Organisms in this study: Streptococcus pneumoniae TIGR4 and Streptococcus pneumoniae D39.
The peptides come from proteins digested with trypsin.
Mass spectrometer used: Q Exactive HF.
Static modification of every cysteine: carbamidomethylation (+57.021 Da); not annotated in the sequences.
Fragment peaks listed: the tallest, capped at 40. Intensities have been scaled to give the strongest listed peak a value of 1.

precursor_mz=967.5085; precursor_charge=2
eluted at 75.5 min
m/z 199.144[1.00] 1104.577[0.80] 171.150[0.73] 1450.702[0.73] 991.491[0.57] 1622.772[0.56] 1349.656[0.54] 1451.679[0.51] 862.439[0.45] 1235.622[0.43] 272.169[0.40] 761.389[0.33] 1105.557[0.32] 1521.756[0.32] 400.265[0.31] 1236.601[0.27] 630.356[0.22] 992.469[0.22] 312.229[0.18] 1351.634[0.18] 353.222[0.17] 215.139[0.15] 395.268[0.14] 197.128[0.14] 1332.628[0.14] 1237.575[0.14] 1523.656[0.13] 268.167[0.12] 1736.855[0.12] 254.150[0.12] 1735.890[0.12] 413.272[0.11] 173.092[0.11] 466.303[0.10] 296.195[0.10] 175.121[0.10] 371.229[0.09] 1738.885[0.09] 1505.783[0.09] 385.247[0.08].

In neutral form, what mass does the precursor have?
Neutral mass = 2 × (m/z − 1.00728) = 1933.002 Da.

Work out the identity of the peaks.
175.121 y1 +R | 272.169 y2 +P | 400.265 y3 +K | 630.356 y5 +TE | 761.389 y6 +M | 862.439 y7 +T | 991.491 y8 +E | 1104.577 y9 +L | 1235.622 y10 +M | 1349.656 y11 +N | 1450.702 y12 +T | 1521.756 y13 +A | 1622.772 y14 +T | 1735.890 y15 +I | 199.144 b2 +VV | 312.229 b3 +I | 413.272 b4 +T | 1332.628 y11-NH3 | 395.268 b4-H2O | 466.303 b5-H2O | 171.150 a2 | 173.092 int(TA) | 197.128 int(IT-H2O) | 215.139 int(IT) | 385.247 int(VITA)

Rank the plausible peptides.
VVITATNMLETMTEKPR
Confidence in the match: secure
Also possible: none

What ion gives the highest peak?
m/z 199.144 is labelled b2, which refers to the first 2 residues (VV), charge 1+.

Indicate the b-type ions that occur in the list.
b2, b3 and b4.